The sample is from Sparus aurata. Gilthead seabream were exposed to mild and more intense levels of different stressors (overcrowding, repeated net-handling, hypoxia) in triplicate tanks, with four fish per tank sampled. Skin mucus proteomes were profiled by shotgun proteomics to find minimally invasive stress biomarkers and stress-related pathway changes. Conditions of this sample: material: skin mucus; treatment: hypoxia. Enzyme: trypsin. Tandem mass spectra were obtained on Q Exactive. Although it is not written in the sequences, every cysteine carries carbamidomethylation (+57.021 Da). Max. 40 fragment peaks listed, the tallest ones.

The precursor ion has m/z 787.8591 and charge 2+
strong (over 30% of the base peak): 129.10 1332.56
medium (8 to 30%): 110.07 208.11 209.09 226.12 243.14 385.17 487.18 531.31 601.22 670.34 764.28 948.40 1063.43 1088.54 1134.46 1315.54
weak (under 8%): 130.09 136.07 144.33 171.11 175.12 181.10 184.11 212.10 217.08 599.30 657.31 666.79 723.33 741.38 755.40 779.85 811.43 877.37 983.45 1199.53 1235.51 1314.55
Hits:
  KNPTADALYNHSED (99%)
Chemical formula: C66H99N19O26
Mass error: +1.8 ppm
Protein: EH-domain containing 4 (ehd4, A0A671V8X3)
Residues: 533-546
Species: Sparus aurata
Neutral mass: 1573.704 Da
Order taken from the database: K1-N2, H11-D14
Labelled peaks: 487.18 [y4]; 601.22 [y5]; 764.28 [y6]; 877.37 [y7]; 948.40 [y8]; 1063.43 [y9]; 1134.46 [y10]; 1235.51 [y11]; 1332.56 [y12]; 666.79 [y12^2+]; 243.14 [b2]; 811.43 [b8]; 1088.54 [b10]; 1314.55 [y12-18]; 1315.54 [y12-17]; 226.12 [b2-17]; 184.11 [internal-NP-28]; 212.10 [internal-NP]; 217.08 [internal-SE]; 385.17 [internal-PTAD]; 110.07 [immonium H]; 136.07 [immonium Y]